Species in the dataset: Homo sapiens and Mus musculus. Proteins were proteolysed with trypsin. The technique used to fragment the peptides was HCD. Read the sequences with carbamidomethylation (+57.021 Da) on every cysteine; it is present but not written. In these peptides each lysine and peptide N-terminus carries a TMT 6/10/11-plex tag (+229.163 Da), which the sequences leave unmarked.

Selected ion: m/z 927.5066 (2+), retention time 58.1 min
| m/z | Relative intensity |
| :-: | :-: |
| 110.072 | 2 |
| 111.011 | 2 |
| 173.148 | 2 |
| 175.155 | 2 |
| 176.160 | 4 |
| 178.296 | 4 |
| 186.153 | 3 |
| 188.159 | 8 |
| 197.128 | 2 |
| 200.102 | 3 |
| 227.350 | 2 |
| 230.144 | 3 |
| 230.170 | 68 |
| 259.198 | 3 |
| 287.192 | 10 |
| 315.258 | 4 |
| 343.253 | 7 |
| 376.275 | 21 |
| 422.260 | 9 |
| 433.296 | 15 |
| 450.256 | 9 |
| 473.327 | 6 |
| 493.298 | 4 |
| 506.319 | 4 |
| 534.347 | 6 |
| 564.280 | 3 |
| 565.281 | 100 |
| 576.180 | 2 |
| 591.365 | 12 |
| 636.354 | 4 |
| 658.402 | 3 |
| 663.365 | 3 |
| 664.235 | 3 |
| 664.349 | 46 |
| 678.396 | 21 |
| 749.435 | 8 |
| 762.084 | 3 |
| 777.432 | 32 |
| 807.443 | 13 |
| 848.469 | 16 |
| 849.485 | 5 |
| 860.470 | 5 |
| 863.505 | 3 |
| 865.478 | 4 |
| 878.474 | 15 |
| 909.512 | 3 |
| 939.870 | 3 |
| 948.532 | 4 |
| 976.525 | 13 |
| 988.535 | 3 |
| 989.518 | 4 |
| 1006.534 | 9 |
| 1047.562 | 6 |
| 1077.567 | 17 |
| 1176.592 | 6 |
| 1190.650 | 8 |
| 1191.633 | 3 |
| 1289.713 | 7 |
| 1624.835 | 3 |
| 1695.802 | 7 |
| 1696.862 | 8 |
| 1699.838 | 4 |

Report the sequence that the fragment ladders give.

Taking the precursor at m/z 927.5066 with its charge of 2+, we get a neutral mass of 1852.999 Da.

y ladder, starting at 19.018 for water plus a proton, read from the C-terminus:
y1 376.275: +357.257 = K(+229.16)
y2 433.296: +57.021 = G
y3 534.347: +101.051 = T
y4 591.365: +57.018 = G
y5 678.396: +87.031 = S
y6 807.443: +129.047 = tentatively E
y7 878.474: +71.031 = A
y8 1006.534: +128.060 = Q
y9 1077.567: +71.033 = A
y10 1190.650: +113.083 = L/I
y11 1289.713: +99.063 = V
Step from the final y ion to the whole peptide (MH+): 564.29 = a stretch that the mass alone does not identify

b ladder, starting at 1.007 for a proton, read from the N-terminus:
b1 287.192: +286.185 = G with the terminal +229.16
b2 450.256: +163.064 = Y
b3 565.281: +115.025 = D
b4 664.349: +99.068 = V
b5 777.432: +113.083 = L/I
b6 848.469: +71.037 = A
b7 976.525: +128.056 = Q
b8 1047.562: +71.037 = A
b9 1176.592: +129.030 = tentatively E

What the steps support is GYDVLAQA<129.030>SGTGK; they leave the rest open. Mass does not tell L from I, so L stands for either.

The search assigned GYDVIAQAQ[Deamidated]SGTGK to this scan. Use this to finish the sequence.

Q[Deamidated] accounts for the 129.030 gap (calc. 129.043).
The peptide's calculated mass is 1852.994 Da.

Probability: 0.99
Assignments: 200.102 int. AQ, 230.170 intact tag, 259.198 a1, 287.192 b1, 376.275 y1, 422.260 a2, 433.296 y2, 450.256 b2, 534.347 y3, 565.281 b3, 591.365 y4, 636.354 y11-H2O++, 664.349 b4, 678.396 y5, 749.435 a5, 777.432 b5, 807.443 y6, 848.469 b6, 860.470 y7-H2O, 878.474 y7, 948.532 a7, 976.525 b7, 988.535 y8-H2O, 989.518 y8-NH3, 1006.534 y8, 1047.562 b8, 1077.567 y9, 1176.592 b9, 1190.650 y10, 1289.713 y11